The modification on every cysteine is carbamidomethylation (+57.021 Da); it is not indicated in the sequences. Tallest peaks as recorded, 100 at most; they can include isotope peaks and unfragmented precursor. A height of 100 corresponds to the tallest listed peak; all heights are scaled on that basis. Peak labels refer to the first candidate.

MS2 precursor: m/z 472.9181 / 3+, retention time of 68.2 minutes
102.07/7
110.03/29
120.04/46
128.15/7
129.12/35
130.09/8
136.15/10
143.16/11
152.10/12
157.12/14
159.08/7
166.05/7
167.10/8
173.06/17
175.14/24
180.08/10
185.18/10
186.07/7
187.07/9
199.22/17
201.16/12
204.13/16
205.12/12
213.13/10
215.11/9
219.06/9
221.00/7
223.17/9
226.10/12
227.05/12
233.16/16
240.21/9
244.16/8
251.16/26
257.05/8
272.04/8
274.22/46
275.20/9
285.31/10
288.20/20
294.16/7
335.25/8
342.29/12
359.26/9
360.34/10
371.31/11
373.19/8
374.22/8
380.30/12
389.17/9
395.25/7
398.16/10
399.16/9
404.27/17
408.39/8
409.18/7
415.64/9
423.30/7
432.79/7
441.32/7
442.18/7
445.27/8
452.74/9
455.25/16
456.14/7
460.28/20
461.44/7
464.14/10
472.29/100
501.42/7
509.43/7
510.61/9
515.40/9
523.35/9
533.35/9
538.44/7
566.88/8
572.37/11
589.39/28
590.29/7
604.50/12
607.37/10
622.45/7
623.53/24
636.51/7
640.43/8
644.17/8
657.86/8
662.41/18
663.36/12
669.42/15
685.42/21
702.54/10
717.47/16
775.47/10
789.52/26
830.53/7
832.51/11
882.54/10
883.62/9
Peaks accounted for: y1 +R (175.14) | y2 +V (274.22) | y3 +D (389.17) | y4 +A (460.28) | y5 +F (607.37) | y7 +QF (882.54) | y8 2+ +H (510.61) | y9 2+ +I (566.88) | y10 2+ +L (623.53) | b3 +NGL (285.31) | b4 +I (398.16) | b10 2+ (572.37) | y1-H2O (157.12) | H immonium (110.03) | F immonium (120.04) | y4 iso1 (461.44)
Interpretation: NGLIHQFFADVR (confidence 0.99)
Modifications: none
Elemental formula: C65H97N19O17
Calculated monoisotopic mass: 1415.7310 Da
Mass error: +1.0 ppm
Explained intensity: 22%
Bond coverage: 9 of 11
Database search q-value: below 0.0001

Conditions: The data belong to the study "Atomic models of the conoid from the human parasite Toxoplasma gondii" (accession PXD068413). Species sampled: Toxoplasma gondii. Protease: trypsin. Recorded on Orbitrap Eclipse. MS2 resolution: low (0.5 m/z tolerance).